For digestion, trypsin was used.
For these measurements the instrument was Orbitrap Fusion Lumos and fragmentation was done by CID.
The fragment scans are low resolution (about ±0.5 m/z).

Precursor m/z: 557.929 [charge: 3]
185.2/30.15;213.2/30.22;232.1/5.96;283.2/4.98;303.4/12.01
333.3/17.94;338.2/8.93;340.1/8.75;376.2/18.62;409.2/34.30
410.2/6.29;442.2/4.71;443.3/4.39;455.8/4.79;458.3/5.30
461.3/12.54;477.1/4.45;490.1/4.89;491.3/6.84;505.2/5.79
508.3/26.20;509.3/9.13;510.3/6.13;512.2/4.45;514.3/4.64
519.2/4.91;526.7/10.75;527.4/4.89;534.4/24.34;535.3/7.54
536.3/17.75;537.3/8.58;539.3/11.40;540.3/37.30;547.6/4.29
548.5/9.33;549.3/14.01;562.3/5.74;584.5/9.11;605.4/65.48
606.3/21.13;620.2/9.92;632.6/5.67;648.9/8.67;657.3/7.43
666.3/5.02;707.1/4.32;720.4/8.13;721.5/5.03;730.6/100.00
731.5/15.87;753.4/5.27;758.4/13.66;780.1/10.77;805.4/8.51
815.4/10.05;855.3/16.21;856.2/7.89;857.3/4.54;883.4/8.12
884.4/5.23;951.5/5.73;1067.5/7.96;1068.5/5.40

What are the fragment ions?
185.2 a2; 213.2 b2; 303.4 y5++; 338.2 y2; 376.2 b3; 409.2 y3; 410.2 y3 M+1; 491.3 y4-NH3; 505.2 b4; 508.3 y4; 509.3 y4 M+1; 526.7 y9++; 534.4 b9++; 584.5 y10++; 605.4 y5; 606.3 y5 M+1; 620.2 b5; 648.9 y11++; 720.4 y6; 730.6 y12++; 780.1 y13++; 805.4 b7; 1067.5 b9; 1068.5 b9 M+1

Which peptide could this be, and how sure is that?
LVM[Dioxidation]EDGKM[Oxidation]DPVAYR, fairly high, 90%

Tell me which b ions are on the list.
b2, b3, b4, b5, b7 and b9.

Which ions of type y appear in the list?
y2, y3, y4, y5, y6, y9, y10, y11, y12 and y13.